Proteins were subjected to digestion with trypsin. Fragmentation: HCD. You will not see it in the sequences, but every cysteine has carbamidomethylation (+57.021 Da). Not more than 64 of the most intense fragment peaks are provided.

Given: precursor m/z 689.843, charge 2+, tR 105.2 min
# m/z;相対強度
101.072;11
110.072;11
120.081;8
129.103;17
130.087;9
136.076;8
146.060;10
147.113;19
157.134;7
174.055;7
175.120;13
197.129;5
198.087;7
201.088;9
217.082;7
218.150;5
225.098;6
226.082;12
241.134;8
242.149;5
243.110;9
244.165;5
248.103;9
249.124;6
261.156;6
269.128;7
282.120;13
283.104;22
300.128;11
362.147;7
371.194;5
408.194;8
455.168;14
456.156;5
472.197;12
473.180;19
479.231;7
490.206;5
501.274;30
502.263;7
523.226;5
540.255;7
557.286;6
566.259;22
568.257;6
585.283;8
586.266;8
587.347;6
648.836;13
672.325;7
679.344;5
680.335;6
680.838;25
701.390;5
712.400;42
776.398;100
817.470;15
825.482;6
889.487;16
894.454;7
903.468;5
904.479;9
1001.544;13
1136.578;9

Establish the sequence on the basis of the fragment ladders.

The 2+ precursor at m/z 689.843 corresponds to a neutral mass of 1377.671 Da.

y ladder as read from the C-terminus, with water plus a proton (19.018) as the base:
y1 147.113: +128.095 = K
y2 261.156: +114.043 = N
y3 408.194: +147.038 = M(+15.99)
y4 479.231: +71.037 = A
y5 566.259: +87.028 = S
y6 679.344: +113.085 = L/I
y7 776.398: +97.054 = P
y8 889.487: +113.089 = L/I
y ion 1136.578: +247.091 = an unresolved gap
From the last y ion to the whole peptide (MH+): 242.10 = a gap (could be N + Q, in either order)

b ions: N-terminus first, starting mass one proton (1.007):
b2 243.110: +242.103 = a gap (could be N + Q, in either order)
b3 300.128: +57.018 = G
b4 490.206: +190.078 = W(+3.99)

These steps get as far as [242.103 Da]GW[Trp->Kynurenin]LPLSAM[Oxidation]NK, leaving the gaps open. L = Leu or Ile.

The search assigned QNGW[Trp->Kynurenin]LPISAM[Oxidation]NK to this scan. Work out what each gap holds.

The gap of 242.103 is QN, calculated 242.102.
Calculated mass 1377.671 Da; observed 1377.671 Da.

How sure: 0.90
What each peak is: 101.072 a(1) | 129.103 y(1)-H2O | 130.087 y(1)-NH3 | 147.113 y(1) | 225.098 b(2)-H2O | 226.082 b(2)-NH3 | 243.110 b(2) | 248.103 int(GW[Trp->Kynurenin]) | 261.156 y(2) | 282.120 b(3)-H2O | 283.104 b(3)-NH3 | 300.128 b(3) | 362.147 int(NGW[Trp->Kynurenin]) | 408.194 y(3) | 472.197 b(4)-H2O | 473.180 b(4)-NH3 | 479.231 y(4) | 490.206 b(4) | 502.263 y(5)-CH4SO | 566.259 y(5) | 585.283 b(5)-H2O | 586.266 b(5)-NH3 | 679.344 y(6) | 680.838 prec-H2O²⁺ | 712.400 y(7)-CH4SO | 776.398 y(7) | 825.482 y(8)-CH4SO | 889.487 y(8) | 1136.578 y(10)